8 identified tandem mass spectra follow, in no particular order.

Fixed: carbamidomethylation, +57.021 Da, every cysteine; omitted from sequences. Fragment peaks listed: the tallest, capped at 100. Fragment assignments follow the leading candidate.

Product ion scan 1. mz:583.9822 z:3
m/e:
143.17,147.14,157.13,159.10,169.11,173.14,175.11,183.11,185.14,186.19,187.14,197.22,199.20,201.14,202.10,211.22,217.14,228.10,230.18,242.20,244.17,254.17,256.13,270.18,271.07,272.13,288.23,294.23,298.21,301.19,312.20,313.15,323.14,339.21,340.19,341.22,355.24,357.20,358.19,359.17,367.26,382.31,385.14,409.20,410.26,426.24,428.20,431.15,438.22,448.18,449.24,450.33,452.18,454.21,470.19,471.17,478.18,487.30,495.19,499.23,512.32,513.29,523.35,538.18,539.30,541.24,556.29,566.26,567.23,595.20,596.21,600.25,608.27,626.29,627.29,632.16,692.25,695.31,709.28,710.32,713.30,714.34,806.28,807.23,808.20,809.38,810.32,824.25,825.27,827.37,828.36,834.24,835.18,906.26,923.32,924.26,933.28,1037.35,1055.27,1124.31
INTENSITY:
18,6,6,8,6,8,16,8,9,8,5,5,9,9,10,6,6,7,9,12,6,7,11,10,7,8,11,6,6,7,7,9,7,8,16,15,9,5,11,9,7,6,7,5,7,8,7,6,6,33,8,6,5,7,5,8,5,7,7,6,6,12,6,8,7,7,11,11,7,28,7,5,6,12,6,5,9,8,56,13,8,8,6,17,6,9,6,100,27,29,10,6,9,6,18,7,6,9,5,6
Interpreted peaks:
  175.11 y1 +R
  288.23 y2 +I
  448.18 y3 +C
  595.20 y4 +F
  709.28 y5 +N
  824.25 y6 +D
  923.32 y7 +V
  1037.35 y8 +N
  242.20 b2 +IK
  355.24 b3 +I
  426.24 b4 +A
  513.29 b5 +S
  626.29 b6 +L
  713.30 b7 +S
  357.20 b7(2+)
  827.37 b8 +N
  270.18 y2-H2O
  692.25 y5-NH3
  806.28 y6-H2O
  807.23 y6-NH3
  449.24 y3 iso1
  596.21 y4 iso1
  627.29 b6 iso1
  710.32 y5 iso1
  808.20 y6-NH3 iso1
  825.27 y6 iso1
  828.36 b8 iso1
  924.26 y7 iso1
Top hit: IKIASLSNVDNFCIR
Reliability: 0.99
Other contenders: nothing close
Formula: C76H128N22O23S
Precursor error: +0.2 ppm
Intensity explained: 48%
Bonds covered: 13 of 14
Order not fixed by the main ion series: I1-K2

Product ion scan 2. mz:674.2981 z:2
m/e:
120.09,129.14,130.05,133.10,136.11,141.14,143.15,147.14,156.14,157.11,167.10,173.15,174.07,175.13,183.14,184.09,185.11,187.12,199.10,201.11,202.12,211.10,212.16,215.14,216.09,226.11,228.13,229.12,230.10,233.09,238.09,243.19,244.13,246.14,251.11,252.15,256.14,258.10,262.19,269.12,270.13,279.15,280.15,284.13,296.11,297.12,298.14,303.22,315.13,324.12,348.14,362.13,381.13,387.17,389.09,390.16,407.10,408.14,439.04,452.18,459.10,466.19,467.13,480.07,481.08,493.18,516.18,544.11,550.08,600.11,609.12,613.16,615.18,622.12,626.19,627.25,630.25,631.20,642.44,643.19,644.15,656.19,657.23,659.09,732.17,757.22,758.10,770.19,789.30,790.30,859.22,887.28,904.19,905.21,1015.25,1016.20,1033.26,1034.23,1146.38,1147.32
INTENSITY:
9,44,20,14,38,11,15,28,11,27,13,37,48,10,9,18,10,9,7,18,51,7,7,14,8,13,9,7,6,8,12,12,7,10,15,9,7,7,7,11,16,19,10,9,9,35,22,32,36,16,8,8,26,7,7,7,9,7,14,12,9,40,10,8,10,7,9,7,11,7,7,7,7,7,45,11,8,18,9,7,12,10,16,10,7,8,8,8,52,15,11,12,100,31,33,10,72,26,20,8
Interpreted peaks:
  147.14 y1 +K
  246.14 y2 +V
  303.22 y3 +G
  466.19 y4 +Y
  626.19 y5 +C
  789.30 y6 +Y
  904.19 y7 +N(deam)
  1033.26 y8 +E
  1146.38 y9 +L
  202.12 b2 +NS
  315.13 b3 +L
  129.14 y1-H2O
  228.13 y2-H2O
  609.12 y5-NH3
  887.28 y7-NH3
  184.09 b2-H2O
  297.12 b3-H2O
  174.07 a2
  136.11 imm. Y
  467.13 y4 iso1
  627.25 y5 iso1
  790.30 y6 iso1
  905.21 y7 iso1
  1034.23 y8 iso1
  1147.32 y9 iso1
Top hit: NSLEN(deam)YCYGVK
Reliability: 0.99
Other contenders: nothing close
Formula: C58H86N14O21S
Precursor error: +0.3 ppm
Intensity explained: 49%
Bonds covered: 9 of 10
Order not fixed by the main ion series: N1-S2

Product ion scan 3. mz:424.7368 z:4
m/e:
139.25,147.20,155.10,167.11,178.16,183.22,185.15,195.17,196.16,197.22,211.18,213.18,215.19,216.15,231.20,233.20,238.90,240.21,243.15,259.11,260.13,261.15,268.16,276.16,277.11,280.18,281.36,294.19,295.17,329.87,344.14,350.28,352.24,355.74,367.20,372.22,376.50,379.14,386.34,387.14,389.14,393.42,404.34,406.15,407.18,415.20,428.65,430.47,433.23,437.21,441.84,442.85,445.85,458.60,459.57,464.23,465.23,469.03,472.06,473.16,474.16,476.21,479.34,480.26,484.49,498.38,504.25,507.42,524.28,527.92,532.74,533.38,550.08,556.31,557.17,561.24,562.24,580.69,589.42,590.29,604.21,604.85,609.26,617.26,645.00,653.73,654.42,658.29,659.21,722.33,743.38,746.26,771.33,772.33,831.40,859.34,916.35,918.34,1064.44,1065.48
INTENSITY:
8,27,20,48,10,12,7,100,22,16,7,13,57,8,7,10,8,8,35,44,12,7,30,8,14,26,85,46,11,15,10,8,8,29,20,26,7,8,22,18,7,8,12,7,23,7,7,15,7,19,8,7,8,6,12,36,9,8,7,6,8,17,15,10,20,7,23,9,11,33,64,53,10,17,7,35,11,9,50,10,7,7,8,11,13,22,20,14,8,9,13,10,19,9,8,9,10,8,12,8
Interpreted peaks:
  147.20 y1 +K
  294.19 y2 +F
  407.18 y3 +L
  464.23 y4 +G
  561.24 y5 +P
  281.36 y5(2+)
  484.49 y8(2+) +LRH
  532.74 y9(2+) +P
  589.42 y10(2+) +L
  617.26 b10(2+)
  276.16 y2-H2O
  389.14 y3-H2O
  259.11 b2-H2O
  604.21 a5
  277.11 b2 or y2-NH3
  465.23 y4 iso1
  562.24 y5 iso1
Top hit: EM(ox)IELPLRHPGLFK
Reliability: 0.99
Other contenders: nothing close
Formula: C78H126N20O20S
Precursor error: +0.2 ppm
Intensity explained: 28%
Bonds covered: 8 of 13
Order not fixed by the main ion series: E1-E4, L7-H9

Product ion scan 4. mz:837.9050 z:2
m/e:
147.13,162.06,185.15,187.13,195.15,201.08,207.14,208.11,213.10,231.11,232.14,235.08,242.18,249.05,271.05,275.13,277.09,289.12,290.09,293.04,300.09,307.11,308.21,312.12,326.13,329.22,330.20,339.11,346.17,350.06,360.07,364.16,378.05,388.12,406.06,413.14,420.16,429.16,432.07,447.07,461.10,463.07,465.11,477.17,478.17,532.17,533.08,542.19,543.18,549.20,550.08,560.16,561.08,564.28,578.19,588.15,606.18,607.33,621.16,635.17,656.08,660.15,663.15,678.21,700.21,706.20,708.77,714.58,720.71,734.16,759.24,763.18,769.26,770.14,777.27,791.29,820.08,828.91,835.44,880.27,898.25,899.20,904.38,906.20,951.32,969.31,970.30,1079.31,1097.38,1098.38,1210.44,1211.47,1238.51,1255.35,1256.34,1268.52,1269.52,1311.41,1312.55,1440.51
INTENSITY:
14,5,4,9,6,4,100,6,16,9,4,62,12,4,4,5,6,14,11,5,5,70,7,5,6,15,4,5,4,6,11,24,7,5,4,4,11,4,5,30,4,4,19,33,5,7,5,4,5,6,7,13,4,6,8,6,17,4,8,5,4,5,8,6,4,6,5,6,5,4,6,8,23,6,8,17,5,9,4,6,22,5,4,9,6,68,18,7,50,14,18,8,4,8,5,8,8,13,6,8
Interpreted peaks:
  147.13 y1 +K
  307.11 y2 +C
  420.16 y3 +L
  477.17 y4 +G
  606.18 y5 +E
  769.26 y6 +Y
  898.25 y7 +E
  969.31 y8 +A
  1097.38 y9 +K
  549.20 y9(2+)
  1210.44 y10 +L
  1311.41 y11 +T
  1440.51 y12 +E
  235.08 b2 +SF
  364.16 b3 +E
  465.11 b4 +T
  578.19 b5 +L
  706.20 b6 +K
  777.27 b7 +A
  906.20 b8 +E
  1255.35 b11 +YEG
  289.12 y2-H2O
  588.15 y5-H2O
  880.27 y7-H2O
  951.32 y8-H2O
  346.17 b3-H2O
  447.07 b4-H2O
  560.16 b5-H2O
  759.24 b7-H2O
  1238.51 b11-NH3
  207.14 a2
  678.21 a6
  828.91 prec-H2O(2+)
  478.17 y4 iso1
  561.08 b5-H2O iso1
  607.33 y5 iso1
  770.14 y6 iso1
  899.20 y7 iso1
  970.30 y8 iso1
  1098.38 y9 iso1
  1211.47 y10 iso1
  1256.34 b11 iso1
  1312.55 y11 iso1
Top hit: SFETLKAEYEGLCK
Reliability: 0.99
Other contenders: nothing close
Formula: C74H115N17O25S
Precursor error: -1.0 ppm
Intensity explained: 68%
Bonds covered: 12 of 13
Order not fixed by the main ion series: S1-F2

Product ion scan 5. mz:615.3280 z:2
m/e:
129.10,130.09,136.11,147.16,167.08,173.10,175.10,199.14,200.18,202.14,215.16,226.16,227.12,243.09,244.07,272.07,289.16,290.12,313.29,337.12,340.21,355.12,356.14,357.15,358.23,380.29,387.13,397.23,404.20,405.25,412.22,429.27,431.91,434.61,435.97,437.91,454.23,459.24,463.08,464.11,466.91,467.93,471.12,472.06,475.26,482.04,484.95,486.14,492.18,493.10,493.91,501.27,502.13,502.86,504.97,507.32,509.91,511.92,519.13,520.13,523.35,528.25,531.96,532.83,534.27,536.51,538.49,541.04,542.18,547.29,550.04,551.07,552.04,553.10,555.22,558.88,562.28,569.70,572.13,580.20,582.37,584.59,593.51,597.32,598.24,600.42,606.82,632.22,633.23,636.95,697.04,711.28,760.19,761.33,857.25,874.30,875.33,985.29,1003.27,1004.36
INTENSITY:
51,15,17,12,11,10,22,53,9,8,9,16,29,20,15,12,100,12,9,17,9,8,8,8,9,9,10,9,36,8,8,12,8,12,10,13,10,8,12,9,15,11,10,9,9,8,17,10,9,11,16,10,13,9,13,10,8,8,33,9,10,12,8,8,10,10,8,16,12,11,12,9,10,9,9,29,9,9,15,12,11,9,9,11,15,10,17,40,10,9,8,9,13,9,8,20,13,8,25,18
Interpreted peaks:
  175.10 y1 +R
  289.16 y2 +N
  404.20 y3 +N(deam)
  519.13 y4 +D
  632.22 y5 +I
  760.19 y6 +K
  874.30 y7 +N
  1003.27 y8 +E
  227.12 b2 +IL
  356.14 b3 +E
  598.24 b5 +NK
  711.28 b6 +I
  199.14 a2
  502.13 y4-NH3 or y8(2+)
  405.25 y3 iso1
  520.13 y4 iso1
  633.23 y5 iso1
  875.33 y7 iso1
  1004.36 y8 iso1
Top hit: ILENKIDN(deam)NR
Reliability: 0.90
Other contenders: ILENKIDNN(deam)R 0.10
Formula: C51H88N16O19
Precursor error: +0.2 ppm
Intensity explained: 34%
Bonds covered: 8 of 9
Order not fixed by the main ion series: none

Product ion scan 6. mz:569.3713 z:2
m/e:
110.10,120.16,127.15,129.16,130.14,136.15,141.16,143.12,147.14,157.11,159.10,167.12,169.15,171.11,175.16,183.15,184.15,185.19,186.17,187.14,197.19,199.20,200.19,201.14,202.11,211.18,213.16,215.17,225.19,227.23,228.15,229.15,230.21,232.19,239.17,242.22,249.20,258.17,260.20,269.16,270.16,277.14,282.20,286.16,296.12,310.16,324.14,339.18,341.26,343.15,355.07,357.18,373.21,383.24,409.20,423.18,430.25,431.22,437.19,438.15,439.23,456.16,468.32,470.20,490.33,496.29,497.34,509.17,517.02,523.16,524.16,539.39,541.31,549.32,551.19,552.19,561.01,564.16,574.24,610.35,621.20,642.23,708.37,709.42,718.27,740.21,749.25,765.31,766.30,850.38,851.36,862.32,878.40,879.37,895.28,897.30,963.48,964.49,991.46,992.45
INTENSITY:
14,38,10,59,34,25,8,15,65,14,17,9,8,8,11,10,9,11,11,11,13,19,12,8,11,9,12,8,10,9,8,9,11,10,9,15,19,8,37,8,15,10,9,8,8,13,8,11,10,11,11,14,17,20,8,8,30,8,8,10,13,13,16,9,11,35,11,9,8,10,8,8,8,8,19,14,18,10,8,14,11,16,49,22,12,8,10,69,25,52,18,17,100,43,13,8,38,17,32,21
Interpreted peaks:
  147.14 y1 +K
  260.20 y2 +I
  373.21 y3 +L
  430.25 y4 +G
  642.23 y6 +PN(deam)
  270.16 b2 +RI
  383.24 b3 +L
  496.29 b4 +I
  708.37 b6 +PN(deam)
  765.31 b7 +G
  878.40 b8 +L
  991.46 b9 +I
  468.32 a4
  129.16 a1 or y1-H2O
  431.22 y4 iso1
  497.34 b4 iso1
  709.42 b6 iso1
  766.30 b7 iso1
  879.37 b8 iso1
  992.45 b9 iso1
Top hit: RILIPN(deam)GLIK
Reliability: 0.99
Other contenders: nothing close
Formula: C53H96N14O13
Precursor error: -0.1 ppm
Intensity explained: 41%
Bonds covered: 7 of 9
Order not fixed by the main ion series: R1-I2, P5-N6

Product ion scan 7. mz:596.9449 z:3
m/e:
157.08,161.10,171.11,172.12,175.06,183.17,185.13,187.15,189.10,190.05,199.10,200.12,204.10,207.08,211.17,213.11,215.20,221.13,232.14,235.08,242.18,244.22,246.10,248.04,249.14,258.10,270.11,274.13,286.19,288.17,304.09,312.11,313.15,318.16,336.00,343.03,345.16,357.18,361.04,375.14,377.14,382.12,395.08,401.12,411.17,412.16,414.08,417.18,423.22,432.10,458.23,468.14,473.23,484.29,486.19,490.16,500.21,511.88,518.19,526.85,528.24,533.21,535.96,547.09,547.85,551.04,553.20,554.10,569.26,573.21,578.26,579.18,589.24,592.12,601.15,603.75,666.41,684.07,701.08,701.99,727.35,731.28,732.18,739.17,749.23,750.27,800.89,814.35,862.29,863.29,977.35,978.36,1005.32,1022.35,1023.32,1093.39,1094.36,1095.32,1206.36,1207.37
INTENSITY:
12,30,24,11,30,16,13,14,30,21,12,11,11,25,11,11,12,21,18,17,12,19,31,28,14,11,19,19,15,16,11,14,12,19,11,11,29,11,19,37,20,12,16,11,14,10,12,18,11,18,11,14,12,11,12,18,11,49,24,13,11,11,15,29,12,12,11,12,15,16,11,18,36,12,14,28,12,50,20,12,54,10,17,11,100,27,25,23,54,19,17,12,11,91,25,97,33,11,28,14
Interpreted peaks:
  175.06 y1 +R
  417.18 y3 +NK
  518.19 y4 +T
  589.24 y5 +A
  749.23 y6 +C
  862.29 y7 +I
  1022.35 y8 +C
  511.88 y8(2+)
  1093.39 y9 +A
  547.09 y9(2+)
  603.75 y10(2+) +L
  684.07 y11(2+) +C
  727.35 y12(2+) +S
  800.89 y13(2+) +F
  336.00 b3 +STF
  500.21 y4-H2O
  731.28 y6-H2O
  732.18 y6-NH3
  395.08 a4
  375.14 b7-H2O(2+) or y6(2+)
  750.27 y6 iso1
  863.29 y7 iso1
  1023.32 y8 iso1
  1094.36 y9 iso1
Top hit: STFSCLACICATNKR
Reliability: 0.99
Other contenders: nothing close
Formula: C72H121N23O24S3
Precursor error: +0.7 ppm
Intensity explained: 43%
Bonds covered: 12 of 14
Order not fixed by the main ion series: S1-T2, N13-K14

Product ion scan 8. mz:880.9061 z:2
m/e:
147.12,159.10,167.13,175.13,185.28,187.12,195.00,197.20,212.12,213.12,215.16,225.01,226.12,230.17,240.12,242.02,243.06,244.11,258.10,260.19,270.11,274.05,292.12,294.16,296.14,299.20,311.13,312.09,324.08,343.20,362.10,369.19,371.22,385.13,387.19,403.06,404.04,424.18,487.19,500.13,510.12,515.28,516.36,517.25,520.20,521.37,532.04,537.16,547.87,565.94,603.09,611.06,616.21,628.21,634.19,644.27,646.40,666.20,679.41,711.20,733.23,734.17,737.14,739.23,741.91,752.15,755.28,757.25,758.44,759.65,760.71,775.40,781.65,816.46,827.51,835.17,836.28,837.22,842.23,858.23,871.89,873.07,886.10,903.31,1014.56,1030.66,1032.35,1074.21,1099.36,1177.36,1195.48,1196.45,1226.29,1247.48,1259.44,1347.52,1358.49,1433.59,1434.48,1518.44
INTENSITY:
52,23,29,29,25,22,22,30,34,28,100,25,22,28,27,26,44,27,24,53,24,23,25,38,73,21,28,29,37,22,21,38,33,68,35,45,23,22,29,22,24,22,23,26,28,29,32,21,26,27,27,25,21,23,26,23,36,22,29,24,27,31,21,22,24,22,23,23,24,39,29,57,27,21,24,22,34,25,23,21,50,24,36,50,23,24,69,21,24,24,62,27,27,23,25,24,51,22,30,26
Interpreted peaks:
  147.12 y1 +K
  260.19 y2 +L
  517.25 y4 +QE
  646.40 y5 +E
  775.40 y6 +E
  903.31 y7 +K
  1032.35 y8 +E
  1195.48 y9 +Y
  1358.49 y10 +Y
  1518.44 y11 +C
  759.65 y11(2+)
  816.46 y12(2+) +L
  243.06 b2 +EL
  403.06 b3 +C
  858.23 b6 +YYE
  242.02 y2-H2O
  500.13 y4-NH3
  628.21 y5-H2O
  757.25 y6-H2O
  225.01 b2-H2O
  385.13 b3-H2O
  711.20 b5-H2O
  215.16 a2
  871.89 prec-H2O(2+)
  1196.45 y9 iso1
Top hit: ELCYYEKEEQELK
Reliability: 0.99
Other contenders: nothing close
Formula: C77H117N17O28S
Precursor error: +0.1 ppm
Intensity explained: 34%
Bonds covered: 11 of 12
Order not fixed by the main ion series: Q10-E11

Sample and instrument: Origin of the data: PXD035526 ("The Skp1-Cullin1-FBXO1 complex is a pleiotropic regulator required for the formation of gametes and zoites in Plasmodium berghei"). The sample was prepared from Plasmodium berghei anka. Fragment tolerance: 0.5 m/z.